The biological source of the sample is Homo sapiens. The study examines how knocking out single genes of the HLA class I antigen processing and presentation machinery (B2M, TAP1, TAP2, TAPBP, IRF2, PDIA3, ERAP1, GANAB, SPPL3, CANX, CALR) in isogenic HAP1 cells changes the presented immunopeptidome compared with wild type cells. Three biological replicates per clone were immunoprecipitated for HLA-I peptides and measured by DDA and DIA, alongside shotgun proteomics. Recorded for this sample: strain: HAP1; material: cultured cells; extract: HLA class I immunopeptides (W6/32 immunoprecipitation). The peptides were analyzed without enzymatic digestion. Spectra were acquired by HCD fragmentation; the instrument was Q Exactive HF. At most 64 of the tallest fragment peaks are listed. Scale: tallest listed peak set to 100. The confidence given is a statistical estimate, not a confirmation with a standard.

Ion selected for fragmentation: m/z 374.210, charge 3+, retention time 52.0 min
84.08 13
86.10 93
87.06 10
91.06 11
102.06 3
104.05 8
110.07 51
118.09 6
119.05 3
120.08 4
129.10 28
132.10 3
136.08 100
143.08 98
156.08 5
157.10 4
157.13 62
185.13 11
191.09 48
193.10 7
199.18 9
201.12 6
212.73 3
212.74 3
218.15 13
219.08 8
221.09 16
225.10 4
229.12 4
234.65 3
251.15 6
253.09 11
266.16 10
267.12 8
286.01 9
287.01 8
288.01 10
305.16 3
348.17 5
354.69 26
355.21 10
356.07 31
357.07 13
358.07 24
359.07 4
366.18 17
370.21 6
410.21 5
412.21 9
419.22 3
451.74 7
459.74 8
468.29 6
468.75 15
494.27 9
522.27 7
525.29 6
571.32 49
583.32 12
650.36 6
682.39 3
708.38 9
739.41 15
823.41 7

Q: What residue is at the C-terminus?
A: Valine, written V.

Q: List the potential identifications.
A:
1. ALLDHPRAEV (99%)

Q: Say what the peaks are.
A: 86.10 -> immonium L/I, 102.06 -> immonium E, 110.07 -> immonium H, 118.09 -> y1, 157.13 -> a2, 185.13 -> b2, 229.12 -> y2-H2O, 354.69 -> y6^2+, 366.18 -> int LDH, 412.21 -> y7^2+, 459.74 -> y8-H2O^2+, 468.75 -> y8^2+, 525.29 -> y9^2+, 571.32 -> y5, 708.38 -> y6, 823.41 -> y7

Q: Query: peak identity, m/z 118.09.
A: At m/z 118.09 the ion is y1, which denotes the last residue (V), charge 1+.